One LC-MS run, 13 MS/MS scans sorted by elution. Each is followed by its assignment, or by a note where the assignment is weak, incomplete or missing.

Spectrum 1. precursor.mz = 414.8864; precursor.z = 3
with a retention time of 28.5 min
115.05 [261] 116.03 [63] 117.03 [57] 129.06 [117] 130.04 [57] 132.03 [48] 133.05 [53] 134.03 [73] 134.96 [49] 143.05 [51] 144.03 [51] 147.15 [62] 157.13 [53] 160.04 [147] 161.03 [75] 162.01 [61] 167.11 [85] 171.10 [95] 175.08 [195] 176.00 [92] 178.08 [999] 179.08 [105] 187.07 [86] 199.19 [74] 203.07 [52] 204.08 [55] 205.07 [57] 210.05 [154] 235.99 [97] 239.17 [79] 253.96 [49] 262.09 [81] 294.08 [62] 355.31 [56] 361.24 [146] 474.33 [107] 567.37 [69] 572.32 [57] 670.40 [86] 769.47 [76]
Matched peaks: 175.08 [y1], 361.24 [y3], 474.33 [y4], 199.19 [b2], 355.31 [b3], 178.08 [b3++], 567.37 [b5], 769.47 [b7], 157.13 [y1-H2O], 171.10 [a2]
Best match: VVRPDSDLGER
Assignment confidence: firm, 99%
Other contenders: none found

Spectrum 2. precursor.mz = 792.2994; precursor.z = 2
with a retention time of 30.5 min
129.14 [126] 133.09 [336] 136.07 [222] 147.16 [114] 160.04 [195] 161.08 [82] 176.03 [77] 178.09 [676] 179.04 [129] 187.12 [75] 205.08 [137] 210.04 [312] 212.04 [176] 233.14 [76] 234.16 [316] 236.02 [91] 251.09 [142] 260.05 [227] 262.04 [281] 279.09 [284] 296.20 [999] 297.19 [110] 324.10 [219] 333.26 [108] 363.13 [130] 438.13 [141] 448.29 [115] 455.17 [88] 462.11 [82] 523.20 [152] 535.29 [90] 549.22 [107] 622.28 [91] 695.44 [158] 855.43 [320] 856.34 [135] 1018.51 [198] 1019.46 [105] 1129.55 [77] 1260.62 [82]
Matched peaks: 147.16 [y1], 234.16 [y2], 333.26 [y3], 448.29 [y4], 535.29 [y5], 695.44 [y6], 855.43 [y7], 1018.51 [y8], 1260.62 [y10], 324.10 [b2], 438.13 [b3], 129.14 [y1-H2O], 1129.55 [y9-NH3], 549.22 [b4-NH3], 133.09 [a1], 296.20 [a2], 136.07 [Y immonium], 856.34 [y7 isotope], 1019.46 [y8 isotope]
Best match: C[Carbamidomethyl]YNQYC[Carbamidomethyl]C[Carbamidomethyl]SDVSK
Assignment confidence: firm, 99%
Other contenders: none found

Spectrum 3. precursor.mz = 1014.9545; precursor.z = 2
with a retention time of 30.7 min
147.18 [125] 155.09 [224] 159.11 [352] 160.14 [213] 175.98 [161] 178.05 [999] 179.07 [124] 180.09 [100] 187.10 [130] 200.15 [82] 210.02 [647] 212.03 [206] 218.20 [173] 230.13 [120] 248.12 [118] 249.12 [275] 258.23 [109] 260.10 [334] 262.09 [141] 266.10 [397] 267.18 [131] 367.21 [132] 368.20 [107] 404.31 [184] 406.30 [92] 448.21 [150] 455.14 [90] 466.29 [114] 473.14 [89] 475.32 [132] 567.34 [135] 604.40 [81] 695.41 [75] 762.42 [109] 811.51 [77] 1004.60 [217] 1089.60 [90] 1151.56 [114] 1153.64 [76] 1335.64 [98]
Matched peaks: 147.18 [y1], 218.20 [y2], 404.31 [y3], 475.32 [y4], 604.40 [y5], 1004.60 [y9], 266.10 [b2], 367.21 [b3], 466.29 [b4], 567.34 [b5], 695.41 [b6], 200.15 [y2-H2O], 248.12 [b2-H2O], 249.12 [b2-NH3], 448.21 [b4-H2O], 159.11 [W immonium]
Best match: HQTVTQNTN[Deamidated]GNNDEAWAK
Assignment confidence: good, 85%
Other contenders: HQTVTQN[Deamidated]TNGNNDEAWAK [speculative, 5%]
Too few site-determining ions to place the modification firmly.

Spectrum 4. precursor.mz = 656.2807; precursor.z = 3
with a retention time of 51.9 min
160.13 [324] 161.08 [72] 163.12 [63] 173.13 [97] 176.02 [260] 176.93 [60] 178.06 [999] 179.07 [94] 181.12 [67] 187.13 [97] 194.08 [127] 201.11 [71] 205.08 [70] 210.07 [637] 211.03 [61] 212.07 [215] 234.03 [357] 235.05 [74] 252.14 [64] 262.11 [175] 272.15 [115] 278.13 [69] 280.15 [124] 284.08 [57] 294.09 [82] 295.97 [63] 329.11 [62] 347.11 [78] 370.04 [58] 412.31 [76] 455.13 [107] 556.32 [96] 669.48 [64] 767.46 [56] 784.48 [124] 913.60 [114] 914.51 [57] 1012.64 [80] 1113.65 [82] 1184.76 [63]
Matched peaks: 412.31 [y3], 556.32 [y5], 669.48 [y6], 784.48 [y7], 913.60 [y8], 1012.64 [y9], 1113.65 [y10], 1184.76 [y11], 347.11 [b3], 767.46 [y7-NH3], 272.15 [b2-H2O], 329.11 [b3-H2O], 262.11 [a2], 914.51 [y8 isotope]
Best match: EC[Carbamidomethyl]GEC[Carbamidomethyl]FATVEDLGSHQK
Assignment confidence: firm, 99%
Other contenders: none found

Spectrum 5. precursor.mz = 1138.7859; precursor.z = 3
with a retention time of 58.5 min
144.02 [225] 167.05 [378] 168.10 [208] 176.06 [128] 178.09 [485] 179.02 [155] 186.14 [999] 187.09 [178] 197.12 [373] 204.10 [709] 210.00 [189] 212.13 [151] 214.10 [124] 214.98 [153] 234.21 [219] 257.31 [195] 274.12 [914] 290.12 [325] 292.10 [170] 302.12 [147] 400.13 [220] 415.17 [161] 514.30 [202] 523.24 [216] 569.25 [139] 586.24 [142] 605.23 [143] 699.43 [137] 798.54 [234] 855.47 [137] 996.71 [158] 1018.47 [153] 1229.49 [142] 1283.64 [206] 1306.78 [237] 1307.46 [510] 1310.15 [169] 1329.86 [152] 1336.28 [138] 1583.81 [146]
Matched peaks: 234.21 [y2], 167.05 [y3++], 855.47 [y7], 1018.47 [y8], 1583.81 [y12], 186.14 [b1], 586.24 [b5], 699.43 [b6], 798.54 [b7], 996.71 [b16++], 569.25 [b5-NH3], 257.31 [a2], 400.13 [b3 or b7++]
Best match: [Carbamidomethyl]-KVDADLVC[Carbamidomethyl]PDFC[Carbamidomethyl]C[Carbamidomethyl]GHC[Carbamidomethyl]YNQYC[Carbamidomethyl]C[Carbamidomethyl]SDVSK
Assignment confidence: tentative, 40%
Other contenders: none found

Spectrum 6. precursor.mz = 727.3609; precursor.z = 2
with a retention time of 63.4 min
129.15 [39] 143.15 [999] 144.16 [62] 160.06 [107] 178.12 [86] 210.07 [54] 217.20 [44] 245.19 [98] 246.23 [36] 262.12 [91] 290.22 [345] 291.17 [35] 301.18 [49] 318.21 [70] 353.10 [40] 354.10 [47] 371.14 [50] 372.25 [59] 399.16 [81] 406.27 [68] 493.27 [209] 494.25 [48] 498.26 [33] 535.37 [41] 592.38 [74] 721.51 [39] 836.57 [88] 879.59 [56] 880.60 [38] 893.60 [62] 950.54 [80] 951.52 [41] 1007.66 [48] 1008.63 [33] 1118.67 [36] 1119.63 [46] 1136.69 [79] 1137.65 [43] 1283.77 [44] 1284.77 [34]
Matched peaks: no assignments
Best match: none found

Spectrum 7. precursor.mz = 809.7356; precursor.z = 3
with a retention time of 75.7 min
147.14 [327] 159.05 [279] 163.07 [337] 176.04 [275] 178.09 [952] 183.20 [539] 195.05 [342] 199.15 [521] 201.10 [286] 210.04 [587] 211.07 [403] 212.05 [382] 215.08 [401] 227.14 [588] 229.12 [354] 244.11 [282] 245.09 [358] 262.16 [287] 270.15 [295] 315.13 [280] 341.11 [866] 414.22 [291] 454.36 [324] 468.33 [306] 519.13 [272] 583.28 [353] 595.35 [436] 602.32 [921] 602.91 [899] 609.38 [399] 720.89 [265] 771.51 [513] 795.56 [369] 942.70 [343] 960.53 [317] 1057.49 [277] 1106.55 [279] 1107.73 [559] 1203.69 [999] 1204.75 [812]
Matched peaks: 147.14 [y1], 262.16 [y2], 609.38 [y5], 795.56 [y7], 1106.55 [y10], 1203.69 [y11], 602.32 [y11++], 771.51 [b7], 468.33 [b4-H2O], 244.11 [b4++ or y2-H2O], 1204.75 [y11 isotope]
Best match: EIDKDAVPENLPPLTADFAEDK
Assignment confidence: good, 90%
Other contenders: none found

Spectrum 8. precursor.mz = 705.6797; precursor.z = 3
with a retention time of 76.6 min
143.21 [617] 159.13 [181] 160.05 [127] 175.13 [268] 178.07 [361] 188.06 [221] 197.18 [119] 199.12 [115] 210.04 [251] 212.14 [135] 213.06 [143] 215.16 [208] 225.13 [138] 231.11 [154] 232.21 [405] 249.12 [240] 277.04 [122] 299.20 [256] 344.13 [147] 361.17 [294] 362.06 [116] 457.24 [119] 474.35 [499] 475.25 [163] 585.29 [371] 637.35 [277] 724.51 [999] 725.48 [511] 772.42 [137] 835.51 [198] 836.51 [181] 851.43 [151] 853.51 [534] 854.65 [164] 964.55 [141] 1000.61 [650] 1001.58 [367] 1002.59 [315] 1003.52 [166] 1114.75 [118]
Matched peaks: 175.13 [y1], 232.21 [y2], 361.17 [y3], 474.35 [y4], 637.35 [y5], 724.51 [y6], 853.51 [y7], 1000.61 [y8], 851.43 [y14++], 299.20 [b2], 772.42 [b6], 215.16 [y2-NH3], 344.13 [y3-NH3], 457.24 [y4-NH3], 835.51 [y7-H2O], 143.21 [a1], 475.25 [y4 isotope], 725.48 [y6 isotope], 854.65 [y7 isotope], 1001.58 [y8 isotope]
Best match: [Carbamidomethyl]-LQDKTETELFESYIEGR
Assignment confidence: tentative, 60%
Other contenders: LQD[Carbamidomethyl]KTETELFESYIEGR [speculative, 10%]
Too few site-determining ions to place the modification firmly.

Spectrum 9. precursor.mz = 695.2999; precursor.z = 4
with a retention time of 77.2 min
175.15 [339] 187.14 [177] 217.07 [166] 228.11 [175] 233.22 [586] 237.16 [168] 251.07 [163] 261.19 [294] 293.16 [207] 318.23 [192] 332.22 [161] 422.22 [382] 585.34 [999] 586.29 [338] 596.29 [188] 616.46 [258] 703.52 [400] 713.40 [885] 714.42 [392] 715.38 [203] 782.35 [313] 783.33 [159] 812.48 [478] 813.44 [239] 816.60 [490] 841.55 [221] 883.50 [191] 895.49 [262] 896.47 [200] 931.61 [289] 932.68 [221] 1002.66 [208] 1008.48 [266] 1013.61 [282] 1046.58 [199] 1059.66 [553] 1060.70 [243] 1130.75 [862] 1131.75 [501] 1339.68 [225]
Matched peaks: 175.15 [y1], 422.22 [y3], 585.34 [y4], 293.16 [y4++], 713.40 [y5], 812.48 [y6], 883.50 [y7], 1046.58 [y8], 596.29 [b5], 782.35 [b6], 895.49 [b7], 1008.48 [b8], 1339.68 [b11], 816.60 [b13++], 318.23 [y2-NH3], 586.29 [y4 isotope], 714.42 [y5 isotope], 783.33 [b6 isotope], 813.44 [y6 isotope]
Best match: GNDDH[Carbamidomethyl]WIIDTDYETYAVQYSC[Carbamidomethyl]R
Assignment confidence: speculative, 35%
Other contenders: [Carbamidomethyl]-GNDDHWIIDTDYETYAVQYSC[Carbamidomethyl]R [speculative, 25%]; GND[Carbamidomethyl]DHWIIDTDYETYAVQYSC[Carbamidomethyl]R [speculative, 5%]; GNDD[Carbamidomethyl]HWIIDTDYETYAVQYSC[Carbamidomethyl]R [speculative, 5%]
Too few site-determining ions to place the modification firmly.

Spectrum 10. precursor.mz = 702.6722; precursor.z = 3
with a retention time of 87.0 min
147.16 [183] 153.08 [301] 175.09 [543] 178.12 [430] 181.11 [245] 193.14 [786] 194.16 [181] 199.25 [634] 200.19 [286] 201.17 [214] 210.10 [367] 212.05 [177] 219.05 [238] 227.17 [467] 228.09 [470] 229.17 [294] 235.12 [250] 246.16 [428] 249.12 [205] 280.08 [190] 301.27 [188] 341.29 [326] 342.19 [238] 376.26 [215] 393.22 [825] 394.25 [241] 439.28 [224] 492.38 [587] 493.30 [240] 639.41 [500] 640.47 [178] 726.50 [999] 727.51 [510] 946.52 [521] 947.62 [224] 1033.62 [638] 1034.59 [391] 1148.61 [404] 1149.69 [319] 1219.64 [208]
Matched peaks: no assignments
Best match: no peptide assigned

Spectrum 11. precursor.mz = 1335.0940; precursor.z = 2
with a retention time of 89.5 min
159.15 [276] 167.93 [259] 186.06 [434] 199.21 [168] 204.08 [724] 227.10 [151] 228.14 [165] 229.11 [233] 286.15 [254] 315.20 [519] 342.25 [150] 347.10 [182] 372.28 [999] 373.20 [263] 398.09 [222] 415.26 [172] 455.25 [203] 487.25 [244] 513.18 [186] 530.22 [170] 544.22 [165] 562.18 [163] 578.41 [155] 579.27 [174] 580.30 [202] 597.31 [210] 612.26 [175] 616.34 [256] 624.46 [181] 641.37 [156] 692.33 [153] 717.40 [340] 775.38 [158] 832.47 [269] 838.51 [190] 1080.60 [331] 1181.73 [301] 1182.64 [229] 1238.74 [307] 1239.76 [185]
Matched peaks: 315.20 [y3], 487.25 [y4], 616.34 [y5], 717.40 [y6], 832.47 [y7], 1080.60 [y9], 1181.73 [y10], 1238.74 [y11], 227.10 [b2], 455.25 [b4], 641.37 [b5], 624.46 [b5-NH3], 838.51 [b7-NH3], 199.21 [a2], 159.15 [W immonium], 1182.64 [y10 isotope], 1239.76 [y11 isotope]
Best match: LLNNWDVC[Carbamidomethyl]ADMVGTFTDTED[Carbamidomethyl]PAK
Assignment confidence: tentative, 55%
Other contenders: LLNNWDVC[Carbamidomethyl]ADMVGTFTDTEDPAK[Carbamidomethyl] [speculative, 10%]; LLNNWDVC[Carbamidomethyl]ADMVGTFTDTE[Carbamidomethyl]DPAK [speculative, 5%]
Too few site-determining ions to place the modification firmly.

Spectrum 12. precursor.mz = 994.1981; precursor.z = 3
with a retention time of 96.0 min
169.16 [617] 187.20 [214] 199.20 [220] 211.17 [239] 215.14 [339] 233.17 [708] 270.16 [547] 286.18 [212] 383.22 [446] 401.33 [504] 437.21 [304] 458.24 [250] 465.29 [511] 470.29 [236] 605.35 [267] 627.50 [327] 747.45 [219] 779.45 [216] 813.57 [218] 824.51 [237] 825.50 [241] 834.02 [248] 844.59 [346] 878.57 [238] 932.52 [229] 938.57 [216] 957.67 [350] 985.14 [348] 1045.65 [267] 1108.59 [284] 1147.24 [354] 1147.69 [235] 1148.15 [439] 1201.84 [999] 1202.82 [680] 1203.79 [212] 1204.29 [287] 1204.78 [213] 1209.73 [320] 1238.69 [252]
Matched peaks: no assignments
Best match: unassigned

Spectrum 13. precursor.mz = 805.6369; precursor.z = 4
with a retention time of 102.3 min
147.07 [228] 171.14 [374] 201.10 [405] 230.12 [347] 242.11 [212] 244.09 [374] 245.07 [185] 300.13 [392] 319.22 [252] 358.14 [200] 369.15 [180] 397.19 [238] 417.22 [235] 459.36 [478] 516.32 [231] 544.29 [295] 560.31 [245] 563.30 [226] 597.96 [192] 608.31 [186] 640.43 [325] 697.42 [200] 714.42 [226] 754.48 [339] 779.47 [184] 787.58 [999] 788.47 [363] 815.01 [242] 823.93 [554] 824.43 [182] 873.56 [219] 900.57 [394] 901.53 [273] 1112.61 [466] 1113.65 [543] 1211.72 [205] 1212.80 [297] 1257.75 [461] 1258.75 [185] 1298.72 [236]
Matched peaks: no assignments
Best match: unidentified

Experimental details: The sample was digested using trypsin. The fragments were produced by HCD. Fragment tolerance: 0.5 m/z.